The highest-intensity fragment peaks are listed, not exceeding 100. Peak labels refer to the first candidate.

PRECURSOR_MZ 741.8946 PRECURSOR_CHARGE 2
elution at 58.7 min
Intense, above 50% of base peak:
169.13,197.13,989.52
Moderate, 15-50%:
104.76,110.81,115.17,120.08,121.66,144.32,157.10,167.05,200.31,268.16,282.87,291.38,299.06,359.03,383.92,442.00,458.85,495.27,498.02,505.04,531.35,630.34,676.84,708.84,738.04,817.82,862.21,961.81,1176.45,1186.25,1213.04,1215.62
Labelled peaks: 630.34: y6; 989.52: y9 +PVY; 495.27: y9^2; 1215.62: y11 +PE; 197.13: b2 +PV; 268.16: b3 +A; 169.13: a2
Candidates, best first:
#1 PVAPEPVYTGPEVK | 75%
Measured neutral mass: 1481.775 Da

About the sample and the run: This one is from Sparus aurata. Sample details: material: skin mucus; treatment: hypoxia. Digestion enzyme: trypsin. Measurements were performed with Q Exactive as the instrument.